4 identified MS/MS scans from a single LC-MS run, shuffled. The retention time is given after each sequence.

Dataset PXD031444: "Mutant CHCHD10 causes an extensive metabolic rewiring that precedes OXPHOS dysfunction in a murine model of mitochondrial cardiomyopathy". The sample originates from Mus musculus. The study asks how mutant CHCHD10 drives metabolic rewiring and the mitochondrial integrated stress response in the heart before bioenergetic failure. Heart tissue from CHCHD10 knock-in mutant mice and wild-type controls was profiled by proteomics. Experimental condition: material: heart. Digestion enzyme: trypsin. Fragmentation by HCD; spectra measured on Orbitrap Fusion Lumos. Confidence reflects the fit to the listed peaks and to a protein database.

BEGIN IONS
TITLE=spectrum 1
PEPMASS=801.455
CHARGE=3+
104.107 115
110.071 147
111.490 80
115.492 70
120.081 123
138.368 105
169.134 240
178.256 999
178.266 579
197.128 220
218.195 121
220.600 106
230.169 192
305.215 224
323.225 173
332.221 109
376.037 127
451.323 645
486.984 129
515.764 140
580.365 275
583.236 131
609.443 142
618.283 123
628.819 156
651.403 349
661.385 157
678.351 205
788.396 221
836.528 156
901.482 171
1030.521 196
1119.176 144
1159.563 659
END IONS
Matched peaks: H immonium (110.07); int. PV-CO (169.13); int. PV (197.13); cleaved tag (305.22); y1 (451.32); b9²⁺ (515.76); y2 (580.37); b11²⁺ (628.82); y3 (651.40); b12²⁺ (678.35); b7 (788.40); b8 (901.48); b9 (1030.52); b10 (1159.56)
Suggested sequence: HPDEPVLLEEPVVLALAEK[TMTpro]
Confidence: confident, 99%
Other contenders: none close
Retention time: 100.4 min

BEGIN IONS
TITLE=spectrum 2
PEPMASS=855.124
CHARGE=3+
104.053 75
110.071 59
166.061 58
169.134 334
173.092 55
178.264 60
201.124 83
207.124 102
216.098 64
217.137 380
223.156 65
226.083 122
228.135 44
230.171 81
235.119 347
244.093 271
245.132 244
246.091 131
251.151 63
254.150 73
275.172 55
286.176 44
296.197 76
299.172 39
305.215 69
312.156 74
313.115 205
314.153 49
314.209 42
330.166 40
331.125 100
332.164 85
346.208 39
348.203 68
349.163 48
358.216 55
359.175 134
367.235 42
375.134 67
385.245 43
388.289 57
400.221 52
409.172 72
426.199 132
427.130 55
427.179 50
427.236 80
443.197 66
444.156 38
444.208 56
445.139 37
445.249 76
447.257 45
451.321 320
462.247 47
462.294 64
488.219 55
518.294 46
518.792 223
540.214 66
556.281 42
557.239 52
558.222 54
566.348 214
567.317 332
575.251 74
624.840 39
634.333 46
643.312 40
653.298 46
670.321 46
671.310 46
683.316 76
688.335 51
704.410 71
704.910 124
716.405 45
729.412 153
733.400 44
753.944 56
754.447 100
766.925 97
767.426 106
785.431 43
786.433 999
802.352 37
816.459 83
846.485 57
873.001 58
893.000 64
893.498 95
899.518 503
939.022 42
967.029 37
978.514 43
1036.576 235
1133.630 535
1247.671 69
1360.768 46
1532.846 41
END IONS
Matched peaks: M immonium (104.05); H immonium (110.07); int. TA (173.09); int. SL (201.12); int. PH-CO (207.12); int. NE-CO (216.10); a2 (217.14); int. HI-CO (223.16); int. NE-H2O (226.08); int. LN (228.14); int. PH (235.12); int. NE (244.09); b2 (245.13); int. MN (246.09); int. HI (251.15); int. TAL (286.18); int. LVT-H2O (296.20); int. ALN (299.17); cleaved tag (305.22); int. ESL-H2O (312.16); int. NES-H2O (313.12); int. SLM-H2O (314.15); int. LVT (314.21); int. ESL (330.17); int. NES (331.13); int. SLM (332.16); int. PHI (348.20); int. NPH (349.16); int. LML (358.22); b3 (359.18); int. MNE (375.13); int. LVTA (385.25); int. TALN (400.22); int. NESL (444.21); int. SLML (445.25); y1 (451.32); int. LNPH (462.25); b4 (488.22); y6²⁺ (518.79); b5-H2O (557.24); b5-NH3 (558.22); y2 (566.35); y7²⁺ (567.32); b5 (575.25); b6-H2O (670.32); b6-NH3 (671.31); int. PHIGYD (683.32); b6 (688.34); y10²⁺ (716.41); y3 (729.41); y11²⁺ (766.93); y11²⁺+i (767.43); y4 (786.43); b7-NH3 (802.35); y12²⁺ (816.46); y13²⁺ (873.00); y5 (899.52); y6 (1036.58); y7 (1133.63); y8 (1247.67); y9 (1360.77); y11 (1532.85)
Suggested sequence: LMNESLMLVTALNPHIGYDK[TMTpro]
Confidence: confident, 99%
Other contenders: none close
Retention time: 92.0 min

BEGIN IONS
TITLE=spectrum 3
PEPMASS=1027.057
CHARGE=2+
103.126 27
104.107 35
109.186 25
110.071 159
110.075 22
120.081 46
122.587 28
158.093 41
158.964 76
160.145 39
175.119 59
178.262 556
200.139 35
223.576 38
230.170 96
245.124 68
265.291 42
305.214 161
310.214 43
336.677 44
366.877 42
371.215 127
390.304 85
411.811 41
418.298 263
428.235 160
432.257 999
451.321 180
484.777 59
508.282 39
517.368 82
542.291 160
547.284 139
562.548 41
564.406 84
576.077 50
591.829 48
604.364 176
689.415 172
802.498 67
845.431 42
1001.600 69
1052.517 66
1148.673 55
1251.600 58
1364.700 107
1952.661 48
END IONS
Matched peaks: F immonium (120.08); y1-NH3 (158.09); y1 (175.12); y2-NH3 (245.12); cleaved tag (305.21); a1 (390.30); b1 (418.30); y4 (432.26); b2 (517.37); y5 (547.28); b4 (689.42); b5 (802.50); b7 (1001.60); y9 (1052.52); b8 (1148.67); y12 (1364.70)
Suggested sequence: [TMTpro]-IVGDLAQFMVQN[Deamidated]GLSR
Confidence: confident, 99%
Other contenders: none close
Retention time: 105.2 min

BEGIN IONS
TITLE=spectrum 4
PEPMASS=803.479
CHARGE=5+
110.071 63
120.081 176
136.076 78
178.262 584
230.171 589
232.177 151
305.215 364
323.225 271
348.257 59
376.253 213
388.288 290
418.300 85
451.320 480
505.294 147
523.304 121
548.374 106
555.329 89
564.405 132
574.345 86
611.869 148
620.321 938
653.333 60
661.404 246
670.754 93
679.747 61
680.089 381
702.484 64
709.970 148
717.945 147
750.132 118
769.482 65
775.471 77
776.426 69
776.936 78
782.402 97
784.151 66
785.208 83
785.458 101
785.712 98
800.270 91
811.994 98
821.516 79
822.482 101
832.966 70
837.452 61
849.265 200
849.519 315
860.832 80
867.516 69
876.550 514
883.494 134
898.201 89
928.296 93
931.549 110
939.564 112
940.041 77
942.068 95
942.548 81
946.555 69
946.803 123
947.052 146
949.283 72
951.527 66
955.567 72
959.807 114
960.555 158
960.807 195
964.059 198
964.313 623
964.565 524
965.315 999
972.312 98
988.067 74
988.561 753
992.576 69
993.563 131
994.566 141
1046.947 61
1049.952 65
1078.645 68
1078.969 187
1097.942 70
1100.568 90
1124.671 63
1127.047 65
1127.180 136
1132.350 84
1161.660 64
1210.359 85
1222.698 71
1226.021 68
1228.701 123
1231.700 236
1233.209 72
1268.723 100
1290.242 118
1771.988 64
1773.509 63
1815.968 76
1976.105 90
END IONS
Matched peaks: F immonium (120.08); cleaved tag (305.22); a1 (348.26); b1 (376.25); y1 (451.32); b2 (505.29); b5²⁺ (555.33); y2 (564.41); y7²⁺ (574.35); b6²⁺ (611.87); b3 (620.32); b7²⁺ (661.40); b11³⁺ (680.09); int. GK[TMTpro]LV (702.48); b8²⁺ (717.95); b13³⁺ (750.13); y10²⁺ (776.43); b15³⁺ (821.52); y16³⁺ (822.48); y11²⁺ (832.97); y5 (876.55); y12²⁺ (883.49); y18³⁺ (898.20); y13²⁺ (940.04); y14²⁺ (988.56); b21³⁺ (1078.97); y16²⁺ (1233.21); y17²⁺ (1290.24); b24-NH3²⁺ (1773.51); y14 (1976.11)
Suggested sequence: [TMTpro]-AEN[Deamidated]GK[TMTpro]LVINGK[TMTpro]PITIFQERDPTNIK[TMTpro]
Confidence: confident, 99%
Other contenders: none close
Retention time: 72.6 min